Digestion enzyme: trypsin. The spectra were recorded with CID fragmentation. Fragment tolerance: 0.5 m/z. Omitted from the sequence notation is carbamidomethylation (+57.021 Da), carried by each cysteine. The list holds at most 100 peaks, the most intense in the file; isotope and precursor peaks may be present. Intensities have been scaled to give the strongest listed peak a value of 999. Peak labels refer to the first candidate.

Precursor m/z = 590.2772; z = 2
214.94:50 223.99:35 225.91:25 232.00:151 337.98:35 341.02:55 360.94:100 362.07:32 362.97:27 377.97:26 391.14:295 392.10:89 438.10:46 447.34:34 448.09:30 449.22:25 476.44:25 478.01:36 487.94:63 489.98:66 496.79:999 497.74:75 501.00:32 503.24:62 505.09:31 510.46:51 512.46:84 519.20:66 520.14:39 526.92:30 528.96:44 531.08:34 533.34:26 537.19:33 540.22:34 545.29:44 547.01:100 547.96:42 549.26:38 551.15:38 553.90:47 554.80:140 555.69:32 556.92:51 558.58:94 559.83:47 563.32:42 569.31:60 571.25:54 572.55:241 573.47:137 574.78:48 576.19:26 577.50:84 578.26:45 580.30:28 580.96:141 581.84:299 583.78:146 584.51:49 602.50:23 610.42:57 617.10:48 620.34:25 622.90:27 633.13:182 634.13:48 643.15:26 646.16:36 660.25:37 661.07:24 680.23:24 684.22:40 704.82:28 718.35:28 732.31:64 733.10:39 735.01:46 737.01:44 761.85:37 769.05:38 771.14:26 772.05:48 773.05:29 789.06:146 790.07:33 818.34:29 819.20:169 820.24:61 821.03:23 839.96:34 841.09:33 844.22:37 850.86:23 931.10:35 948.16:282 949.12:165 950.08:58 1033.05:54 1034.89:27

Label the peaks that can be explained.
* 391.14 = y3 +PFK
* 519.20 = y4 +Q
* 633.13 = y5 +N
* 732.31 = y6 +V
* 819.20 = y7 +S
* 948.16 = y8 +E
* 554.80 = y9++ +C
* 232.00 = b2 +AC
* 360.94 = b3 +E
* 448.09 = b4 +S
* 547.01 = b5 +V
* 789.06 = b7 +NQ
* 643.15 = b6-H2O
* 771.14 = b7-H2O
* 580.96 = parent-H2O++
* 362.07 = b3 isotope
* 392.10 = y3 isotope
* 547.96 = b5 isotope
* 634.13 = y5 isotope
* 790.07 = b7 isotope
* 820.24 = y7 isotope
* 949.12 = y8 isotope

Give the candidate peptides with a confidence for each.
  ACESVNQPFK	0.99